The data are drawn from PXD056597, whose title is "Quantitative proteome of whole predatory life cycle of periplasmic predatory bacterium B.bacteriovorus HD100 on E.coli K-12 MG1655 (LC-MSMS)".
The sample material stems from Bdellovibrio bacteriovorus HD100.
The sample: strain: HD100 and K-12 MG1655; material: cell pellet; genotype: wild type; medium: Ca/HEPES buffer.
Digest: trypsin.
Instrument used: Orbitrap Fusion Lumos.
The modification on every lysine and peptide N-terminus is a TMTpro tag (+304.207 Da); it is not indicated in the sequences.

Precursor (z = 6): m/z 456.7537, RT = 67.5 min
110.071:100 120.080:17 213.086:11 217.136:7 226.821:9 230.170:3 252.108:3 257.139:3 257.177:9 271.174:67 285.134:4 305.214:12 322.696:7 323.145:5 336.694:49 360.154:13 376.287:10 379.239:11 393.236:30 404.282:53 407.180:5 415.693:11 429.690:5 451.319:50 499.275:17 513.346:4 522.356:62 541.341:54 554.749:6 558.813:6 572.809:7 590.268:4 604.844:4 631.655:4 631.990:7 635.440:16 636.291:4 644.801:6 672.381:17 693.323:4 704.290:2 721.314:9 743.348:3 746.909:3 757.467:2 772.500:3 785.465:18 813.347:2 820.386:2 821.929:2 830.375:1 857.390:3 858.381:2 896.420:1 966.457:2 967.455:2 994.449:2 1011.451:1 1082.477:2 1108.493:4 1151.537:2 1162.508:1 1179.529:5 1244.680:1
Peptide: VHMLPDFVHFNHNAHIAK (secure, 99%)
Elemental formula: C114[13C]14H193N31[15N]4O29S
Monoisotopic mass: 2734.4775 Da
Protein match: Cytochrome c3 (Bd1607, Q6MMM0)
Residues whose order the peaks leave open: P5-D6, H9-F10, N11-N13
Interpreted peaks: 110.071 (immonium H) | 120.080 (immonium F) | 213.086 (int(PD)) | 252.108 (int(NH)) | 257.139 (int(HF-CO)) | 271.174 (b2^2+) | 285.134 (int(HF)) | 305.214 (intact tag) | 323.145 (int(HNA)) | 336.694 (b3^2+) | 360.154 (int(PDF)) | 376.287 (a1) | 393.236 (b4^2+) | 404.282 (b1) | 451.319 (y1) | 499.275 (b6^2+) | 513.346 (a2) | 522.356 (y2) | 541.341 (b2) | 572.809 (b7^2+) | 604.844 (y8^2+) | 631.655 (b13^3+) | 631.990 (b13^3+ 13C) | 635.440 (y3) | 672.381 (b3) | 743.348 (int(PDFVHF)) | 746.909 (y10^2+) | 757.467 (a4) | 772.500 (y4) | 785.465 (b4)